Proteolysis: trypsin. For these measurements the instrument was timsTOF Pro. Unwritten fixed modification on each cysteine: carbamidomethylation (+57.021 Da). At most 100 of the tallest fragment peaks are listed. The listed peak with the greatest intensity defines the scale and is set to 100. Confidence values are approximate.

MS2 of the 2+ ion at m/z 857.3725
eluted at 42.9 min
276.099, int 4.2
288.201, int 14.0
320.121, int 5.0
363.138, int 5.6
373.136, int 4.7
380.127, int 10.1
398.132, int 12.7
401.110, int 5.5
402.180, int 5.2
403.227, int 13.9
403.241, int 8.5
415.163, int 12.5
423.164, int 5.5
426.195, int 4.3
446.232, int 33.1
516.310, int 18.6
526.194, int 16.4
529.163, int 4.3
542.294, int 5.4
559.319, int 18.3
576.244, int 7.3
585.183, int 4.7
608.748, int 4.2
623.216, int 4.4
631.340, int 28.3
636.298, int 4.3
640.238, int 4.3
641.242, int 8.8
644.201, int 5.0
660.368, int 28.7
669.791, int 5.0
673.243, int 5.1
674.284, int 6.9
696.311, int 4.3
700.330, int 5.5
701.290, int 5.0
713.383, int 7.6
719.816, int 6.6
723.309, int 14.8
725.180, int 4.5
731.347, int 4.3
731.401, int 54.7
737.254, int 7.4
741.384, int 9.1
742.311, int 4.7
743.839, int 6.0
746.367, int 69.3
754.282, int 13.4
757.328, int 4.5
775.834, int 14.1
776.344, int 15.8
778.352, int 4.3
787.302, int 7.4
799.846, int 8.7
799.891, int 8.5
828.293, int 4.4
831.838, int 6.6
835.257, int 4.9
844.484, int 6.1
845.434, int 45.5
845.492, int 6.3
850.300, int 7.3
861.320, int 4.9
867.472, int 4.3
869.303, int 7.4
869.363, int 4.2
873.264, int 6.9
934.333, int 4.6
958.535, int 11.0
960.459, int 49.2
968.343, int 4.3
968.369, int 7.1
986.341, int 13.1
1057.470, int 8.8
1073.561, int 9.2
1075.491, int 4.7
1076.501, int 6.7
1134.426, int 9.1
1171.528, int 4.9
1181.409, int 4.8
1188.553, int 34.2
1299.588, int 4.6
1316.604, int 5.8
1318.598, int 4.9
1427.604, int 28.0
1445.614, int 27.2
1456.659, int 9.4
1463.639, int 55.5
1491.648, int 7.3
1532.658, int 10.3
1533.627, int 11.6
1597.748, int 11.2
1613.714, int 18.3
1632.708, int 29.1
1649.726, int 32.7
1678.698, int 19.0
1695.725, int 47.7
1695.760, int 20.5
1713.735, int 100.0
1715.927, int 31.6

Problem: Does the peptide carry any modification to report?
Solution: Yes. Modification(s): oxidation on M3.

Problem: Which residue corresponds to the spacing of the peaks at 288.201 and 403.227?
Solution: The residue mass of aspartate (D) is 115.027, which matches the gap of 115.026.

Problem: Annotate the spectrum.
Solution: 288.201 -> y(2)+; 403.227 -> y(3)+; 516.310 -> y(4)+; 631.340 -> y(5)+; 746.367 -> y(6)+; 845.434 -> y(7)+; 960.459 -> y(8)+; 1188.553 -> y(10)+; 1316.604 -> y(11)+; 1463.639 -> y(12)+; 775.834 -> y(13)++; 398.132 -> b(3)+; 526.194 -> b(4)+; 640.238 -> b(5)+; 754.282 -> b(6)+; 869.303 -> b(7)+; 968.369 -> b(8)+; 1057.470 -> y(9)-NH3+; 1171.528 -> y(10)-NH3+; 1299.588 -> y(11)-NH3+; 1445.614 -> y(12)-H2O+; 723.309 -> y(12)-H2O++; 1532.658 -> y(13)-H2O+; 1533.627 -> y(13)-NH3+; 743.839 -> y(13)-CH4SO++; 380.127 -> b(3)-H2O+; 623.216 -> b(5)-NH3+; 737.254 -> b(6)-NH3+; 1134.426 -> b(10)-CH4SO+; 1181.409 -> b(10)-NH3+; 1713.735 -> precursor+

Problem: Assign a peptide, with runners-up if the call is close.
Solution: YSM(+15.99)QNNDVDDLDLR
Match probability: 99%

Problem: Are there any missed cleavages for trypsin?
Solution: Zero missed sites.

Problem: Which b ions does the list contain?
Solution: b3, b4, b5, b6, b7 and b8.

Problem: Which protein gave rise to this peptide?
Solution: Complement component 4 (A0A8C1ZHZ7, Cyprinus carpio), residues 1280 to 1293; it is shared, with other genes numbering 6.

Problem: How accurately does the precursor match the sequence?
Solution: Theoretical m/z = 857.3729, thus error = -0.4 ppm.